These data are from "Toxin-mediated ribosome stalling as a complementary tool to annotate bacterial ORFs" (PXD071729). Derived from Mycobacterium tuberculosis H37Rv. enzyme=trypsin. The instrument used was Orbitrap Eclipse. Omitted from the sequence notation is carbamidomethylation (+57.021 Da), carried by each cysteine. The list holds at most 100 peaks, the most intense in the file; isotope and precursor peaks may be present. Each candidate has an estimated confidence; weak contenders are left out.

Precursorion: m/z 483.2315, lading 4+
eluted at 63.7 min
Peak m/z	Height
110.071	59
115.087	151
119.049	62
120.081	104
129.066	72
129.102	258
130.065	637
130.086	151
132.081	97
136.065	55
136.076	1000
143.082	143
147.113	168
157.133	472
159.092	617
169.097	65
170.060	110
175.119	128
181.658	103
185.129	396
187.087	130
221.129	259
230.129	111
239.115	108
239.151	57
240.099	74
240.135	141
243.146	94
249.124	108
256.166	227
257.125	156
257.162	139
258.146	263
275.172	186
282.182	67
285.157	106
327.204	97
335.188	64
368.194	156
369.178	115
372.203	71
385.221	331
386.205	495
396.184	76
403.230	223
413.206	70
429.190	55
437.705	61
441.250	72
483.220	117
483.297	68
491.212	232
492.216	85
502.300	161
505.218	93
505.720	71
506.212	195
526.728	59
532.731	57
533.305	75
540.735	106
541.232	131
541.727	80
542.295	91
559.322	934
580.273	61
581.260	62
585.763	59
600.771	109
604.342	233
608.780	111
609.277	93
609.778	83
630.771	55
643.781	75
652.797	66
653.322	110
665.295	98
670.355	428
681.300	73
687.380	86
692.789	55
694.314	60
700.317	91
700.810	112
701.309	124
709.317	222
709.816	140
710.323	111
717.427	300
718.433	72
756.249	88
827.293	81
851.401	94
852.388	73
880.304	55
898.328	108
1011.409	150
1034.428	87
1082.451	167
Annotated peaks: 147.113 y1 +K; 275.172 y2 +Q; 403.230 y3 +Q; 502.300 y4 +V; 559.322 y5 +G; 687.380 y6 +Q; 580.273 y10(2+); 608.780 y11(2+) +G; 709.317 y14(2+) +GGS; 185.129 b2 +LA; 256.166 b3 +A; 327.204 b4 +A; 129.102 y1-18; 130.086 y1-17; 257.162 y2-18; 258.146 y2-17; 385.221 y3-18; 386.205 y3-17; 542.295 y5-17; 670.355 y6-17; 643.781 y12-17(2+); 700.317 y14-18(2+); 700.810 y14-17(2+); 157.133 a2; 115.087 int AA-28; 143.082 int AA; 257.125 int QQ; 285.157 int QGV; 136.076 imm Y; 159.092 imm W; 609.277 y11(2+)+i; 609.778 y11(2+)+2i; 701.309 y14-17(2+)+i; 709.816 y14(2+)+i; 710.323 y14(2+)+2i
Candidate sequences:
1) LAAAWGGSGSEAYQGVQQK, carrying a sodium ion in place of a proton (+21.982 Da) at an undetermined site: 0.90
Measured neutral mass: 1928.897 Da